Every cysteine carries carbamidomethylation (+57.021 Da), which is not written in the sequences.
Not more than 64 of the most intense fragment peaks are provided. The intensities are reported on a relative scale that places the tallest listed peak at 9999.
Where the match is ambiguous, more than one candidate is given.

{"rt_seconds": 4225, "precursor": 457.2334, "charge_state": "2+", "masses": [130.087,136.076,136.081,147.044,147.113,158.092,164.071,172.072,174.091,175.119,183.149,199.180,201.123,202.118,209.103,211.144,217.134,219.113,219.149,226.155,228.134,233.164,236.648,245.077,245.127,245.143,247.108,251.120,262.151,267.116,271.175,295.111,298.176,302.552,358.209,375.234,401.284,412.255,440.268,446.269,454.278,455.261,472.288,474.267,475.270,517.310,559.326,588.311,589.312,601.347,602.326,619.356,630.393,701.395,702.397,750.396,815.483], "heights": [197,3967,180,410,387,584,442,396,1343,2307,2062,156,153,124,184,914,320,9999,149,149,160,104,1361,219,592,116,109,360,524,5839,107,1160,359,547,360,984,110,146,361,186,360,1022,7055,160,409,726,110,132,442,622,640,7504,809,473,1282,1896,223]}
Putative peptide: YMFPLSR, 99%
Modifications: none
Monoisotopic mass: 912.4528 Da
Precursor error: -0.6 ppm
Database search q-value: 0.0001
Source protein: PI-PLC X domain-containing protein At5g67130 family (KK1_013145, A0A151TIF2)
Species: Cajanus cajan
Residues the ladder does not order: none
Labelled peaks:
136.076,immonium Y
158.092,y1-NH3
175.119,y1
183.149,int PL-CO
201.123,int LS
211.144,int PL
228.134,y4-NH3²⁺
236.648,y4²⁺
245.127,y2-NH3
262.151,y2
267.116,a2
295.111,b2
298.176,int PLS
358.209,y3-NH3
375.234,y3
454.278,y4-H2O
455.261,y4-NH3
472.288,y4
601.347,y5-H2O
602.326,y5-NH3
619.356,y5
750.396,y6

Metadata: Origin (species): Cajanus cajan. The proteins were cleaved with trypsin. Data acquired on Q Exactive HF.